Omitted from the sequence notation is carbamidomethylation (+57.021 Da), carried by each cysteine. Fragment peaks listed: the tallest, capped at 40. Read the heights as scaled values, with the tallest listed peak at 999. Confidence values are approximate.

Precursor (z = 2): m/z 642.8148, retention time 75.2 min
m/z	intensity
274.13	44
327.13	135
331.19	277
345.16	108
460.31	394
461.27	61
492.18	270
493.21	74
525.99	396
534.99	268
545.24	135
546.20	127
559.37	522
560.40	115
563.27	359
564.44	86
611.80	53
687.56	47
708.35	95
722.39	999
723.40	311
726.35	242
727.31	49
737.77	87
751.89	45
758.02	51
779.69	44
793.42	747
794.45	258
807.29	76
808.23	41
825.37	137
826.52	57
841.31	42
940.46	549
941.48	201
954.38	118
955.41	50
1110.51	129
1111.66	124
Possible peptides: {"DTQFAYVEGVR": "secure"}
Mods: none
Elemental formula: C57H85N15O19
Share of listed intensity explained: 92%
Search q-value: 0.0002
Protein match: Fructose-bisphosphate aldolase (fba1, P36580)
Observed mass: 1283.615 Da
Stretches of unproven order: D1-T2
Fragment assignments:
274.13	44	y2+
327.13	135	b3-H2O+
331.19	277	y3+
345.16	108	b3+
460.31	394	y4+
461.27	61	y4+ isotope
492.18	270	b4+
493.21	74	b4+ isotope
525.99	396	y9-H2O++
534.99	268	y9++
545.24	135	b5-H2O+
546.20	127	?
559.37	522	y5+
560.40	115	y5+ isotope
563.27	359	b5+
564.44	86	b5+ isotope
611.80	53	?
687.56	47	?
708.35	95	b6-H2O+
722.39	999	y6+
723.40	311	y6+ isotope
726.35	242	b6+
727.31	49	b6+ isotope
737.77	87	?
751.89	45	?
758.02	51	?
779.69	44	?
793.42	747	y7+
794.45	258	y7+ isotope
807.29	76	b7-H2O+
808.23	41	b7-H2O+ isotope
825.37	137	b7+
826.52	57	b7+ isotope
841.31	42	?
940.46	549	y8+
941.48	201	y8+ isotope
954.38	118	b8+
955.41	50	b8+ isotope
1110.51	129	b10+
1111.66	124	?

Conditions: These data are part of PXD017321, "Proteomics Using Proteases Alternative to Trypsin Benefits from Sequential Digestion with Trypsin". Organism(s): Schizosaccharomyces pombe OY26. Experimental condition: strain: oy26; material: whole cell lysate; extract: in-gel digest with AspN. Digestion enzyme: Asp-N. Setup: LTQ Orbitrap Elite, CID. MS2 resolution: low (0.5 m/z tolerance).